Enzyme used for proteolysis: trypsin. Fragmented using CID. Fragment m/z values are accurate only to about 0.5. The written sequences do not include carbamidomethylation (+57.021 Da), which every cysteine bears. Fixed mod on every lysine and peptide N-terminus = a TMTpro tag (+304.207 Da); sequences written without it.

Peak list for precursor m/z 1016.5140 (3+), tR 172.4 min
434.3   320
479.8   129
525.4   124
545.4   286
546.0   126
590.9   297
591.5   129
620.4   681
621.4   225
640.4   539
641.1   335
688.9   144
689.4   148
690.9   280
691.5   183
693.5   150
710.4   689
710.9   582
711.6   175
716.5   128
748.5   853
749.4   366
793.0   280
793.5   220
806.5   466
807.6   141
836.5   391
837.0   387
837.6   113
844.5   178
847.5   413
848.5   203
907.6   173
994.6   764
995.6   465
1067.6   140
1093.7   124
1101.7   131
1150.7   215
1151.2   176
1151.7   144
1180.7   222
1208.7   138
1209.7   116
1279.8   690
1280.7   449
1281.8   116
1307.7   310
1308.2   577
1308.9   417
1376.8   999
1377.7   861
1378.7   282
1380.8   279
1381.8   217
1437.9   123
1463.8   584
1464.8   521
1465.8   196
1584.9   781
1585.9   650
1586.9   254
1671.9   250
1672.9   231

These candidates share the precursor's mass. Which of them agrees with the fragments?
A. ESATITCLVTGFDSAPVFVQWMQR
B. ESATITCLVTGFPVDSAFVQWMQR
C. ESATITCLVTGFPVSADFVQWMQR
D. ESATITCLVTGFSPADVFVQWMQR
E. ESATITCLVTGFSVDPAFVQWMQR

The answer is D. In terms of matched b and y ions, the counts are 17 for A, 16 for B, 17 for C, 22 for D and 19 for E.

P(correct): 99%
Assignments:
- y3 or b1, 434.3
- b8^2, 590.9
- y4, 620.4
- y4+i, 621.4
- y10^2 or b9^2, 640.4
- y11^2, 688.9
- b10^2, 690.9
- b4, 693.5
- y5, 748.5
- y5+i, 749.4
- b12^2, 793.0
- b5, 806.5
- b5+i, 807.6
- b13^2, 836.5
- y6, 847.5
- y6+i, 848.5
- b6, 907.6
- y7, 994.6
- y7+i, 995.6
- b7, 1067.6
- y8, 1093.7
- b19^2, 1150.7
- b8, 1180.7
- y9, 1208.7
- y9+i, 1209.7
- y10 or b9, 1279.8
- y23^2 or b21^2, 1307.7
- y11, 1376.8
- y11+i, 1377.7
- b10, 1380.8
- b10+i, 1381.8
- b11, 1437.9
- y12, 1463.8
- y12+i, 1464.8
- b12, 1584.9
- b12+i, 1585.9
- b13, 1671.9
- b13+i, 1672.9